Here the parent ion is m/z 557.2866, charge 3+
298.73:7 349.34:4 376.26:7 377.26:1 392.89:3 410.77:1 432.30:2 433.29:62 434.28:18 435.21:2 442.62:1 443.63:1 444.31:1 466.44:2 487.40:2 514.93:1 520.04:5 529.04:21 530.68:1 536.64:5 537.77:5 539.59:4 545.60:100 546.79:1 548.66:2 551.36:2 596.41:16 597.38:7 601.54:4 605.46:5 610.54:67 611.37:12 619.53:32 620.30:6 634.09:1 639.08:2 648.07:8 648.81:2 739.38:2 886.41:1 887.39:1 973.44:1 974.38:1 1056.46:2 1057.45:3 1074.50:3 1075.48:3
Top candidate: DHIMEIFSTYGK(+229.16) (prob. 99%)
Mods: a TMT 6/10/11-plex tag on K12 | Elemental formula: C73[13C]4H117N16[15N]O22S | Bonds covered: 6 of 11 | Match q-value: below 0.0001 | Protein's organism: Homo sapiens | Residues the ladder does not order: D1-I6
Peak identities: 376.26 is y(1); 433.29 is y(2); 596.41 is y(3); 298.73 is y(3)++; 349.34 is y(4)++; 392.89 is y(5)++; 466.44 is y(6)++; 1074.50 is b(9); 537.77 is b(9)++; 619.53 is b(10)++; 648.07 is b(11)++; 1056.46 is b(9)-H2O; 529.04 is b(9)-H2O++; 610.54 is b(10)-H2O++; 377.26 is y(1) 13C; 434.28 is y(2) 13C; 597.38 is y(3) 13C

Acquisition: Sample source (organism): Homo sapiens. Sample conditions: strain: SH-SY5Y; material: cell lysate; extract: streptavidin enrichment of probe-labelled proteins. Digested with trypsin. Measured on Orbitrap Fusion Lumos (CID). Fragments were measured at unit resolution, so match them within 0.5 m/z.